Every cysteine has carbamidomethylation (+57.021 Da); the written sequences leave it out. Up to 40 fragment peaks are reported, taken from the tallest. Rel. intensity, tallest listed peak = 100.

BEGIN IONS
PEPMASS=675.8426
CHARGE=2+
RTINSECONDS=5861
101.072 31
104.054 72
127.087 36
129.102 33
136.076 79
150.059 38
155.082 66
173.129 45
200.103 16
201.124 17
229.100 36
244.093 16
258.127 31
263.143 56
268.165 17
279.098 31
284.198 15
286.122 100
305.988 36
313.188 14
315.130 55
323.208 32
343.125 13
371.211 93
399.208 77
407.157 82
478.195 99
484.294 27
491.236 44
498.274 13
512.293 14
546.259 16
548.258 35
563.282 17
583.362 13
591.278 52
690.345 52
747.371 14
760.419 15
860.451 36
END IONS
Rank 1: YDQAIVIGPMIM
Confidence in the match: almost certain
Error: -1.2 ppm
Cleavages seen: 9 of 11
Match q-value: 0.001
Taxon: Clostridioides difficile
Observed mass: 1349.671 Da
Cleavage: one end was not made by the enzyme
Order not fixed by the main ion series: Y1-D2, P9-M10
Fragment assignments:
150.059 → y1 +M
263.143 → y2 +I
491.236 → y4 +PM
548.258 → y5 +G
279.098 → b2 +YD
407.157 → b3 +Q
478.195 → b4 +A
591.278 → b5 +I
690.345 → b6 +V
860.451 → b8 +IG
563.282 → a5
127.087 → int(GP-CO)
155.082 → int(GP)
200.103 → int(QA)
229.100 → int(PM)
244.093 → int(DQ)
268.165 → int(IGP)
284.198 → int(AIV)
286.122 → int(GPM)
313.188 → int(QAI)
315.130 → int(DQA)
399.208 → int(IGPM)
101.072 → imm Q
104.054 → imm M
136.076 → imm Y

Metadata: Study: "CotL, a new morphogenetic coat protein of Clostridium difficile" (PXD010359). Organism of origin: Clostridioides difficile 630. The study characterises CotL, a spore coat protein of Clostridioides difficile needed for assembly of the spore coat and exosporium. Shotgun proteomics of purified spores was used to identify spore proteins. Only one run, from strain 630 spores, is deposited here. Spore protein pellets in 8 M urea/100 mM NH4HCO3, sonicated, reduced (TCEP), alkylated (iodoacetamide), digested with Lys-C then trypsin, C18 desalted; nLC-1000 coupled to Q Exactive HF, DDA. Recorded for this sample: strain: 630; material: spores; extract: total spore proteins, urea 8 M. Proteolytic enzyme: trypsin. Spectra were acquired by HCD fragmentation; the instrument was Q Exactive HF.